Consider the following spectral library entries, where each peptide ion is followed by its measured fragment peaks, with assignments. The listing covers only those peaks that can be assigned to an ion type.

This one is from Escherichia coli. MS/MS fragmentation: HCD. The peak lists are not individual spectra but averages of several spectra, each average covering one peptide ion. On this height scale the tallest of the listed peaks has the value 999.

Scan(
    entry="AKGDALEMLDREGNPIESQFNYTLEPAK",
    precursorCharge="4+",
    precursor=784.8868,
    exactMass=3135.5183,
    mz=[101.071, 102.055, 120.081, 129.102, 130.086, 136.076, 147.113, 187.144, 200.139, 215.139, 216.098, 301.115, 315.203, 426.235, 444.244, 557.328, 658.379, 685.353, 693.838, 750.860, 799.388, 821.442, 855.927, 920.453, 935.482, 954.959, 1019.490, 1027.995, 1082.551, 1297.641, 1426.681],
    y=[55, 61, 290, 185, 96, 251, 176, 51, 63, 53, 106, 57, 367, 66, 101, 95, 181, 106, 58, 999, 93, 162, 160, 199, 204, 46, 56, 115, 192, 78, 98],
    annotation=["imm Q", "imm E", "b3-H2O 2+", "y1-H2O", "y1-NH3", "imm Y", "y1", "int(TL-CO)", "b2", "int(TL)", "int(SQ)", "int(EGN)", "y3", "y4-H2O", "y4", "y5", "y6", "b7", "b13 2+", "b14 2+", "b15 2+", "y7", "b16 2+", "b17 2+", "y8", "b18-H2O 2+", "b19-NH3 2+", "b19 2+", "y9", "y11", "y12"]
)
ID confidence: secure

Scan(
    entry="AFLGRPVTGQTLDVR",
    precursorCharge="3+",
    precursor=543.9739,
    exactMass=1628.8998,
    mz=[120.081, 143.118, 169.133, 171.113, 173.128, 175.119, 187.144, 191.118, 197.129, 201.123, 215.139, 219.113, 233.164, 261.156, 274.187, 280.165, 298.176, 327.213, 389.215, 502.298, 603.346, 649.864, 697.896, 706.405, 731.401, 788.430, 889.469, 1085.597],
    y=[982, 47, 59, 51, 51, 254, 59, 781, 76, 69, 83, 288, 52, 52, 999, 61, 48, 87, 50, 39, 91, 185, 54, 351, 33, 210, 48, 74],
    annotation=["imm F", "int(LG-CO)", "int(PV-CO)", "int(LG)", "int(VT-CO)", "y1", "int(TL-CO)", "a2", "int(PV)", "int(VT)", "int(TL)", "b2", "int(FL-CO)", "int(FL)", "y2", "int(PVT-H2O)", "int(PVT)", "int(LGR)", "b4", "y4", "y5", "y12 2+", "y13-NH3 2+", "y13 2+", "y6", "y7", "y8", "y10"]
)
ID confidence: secure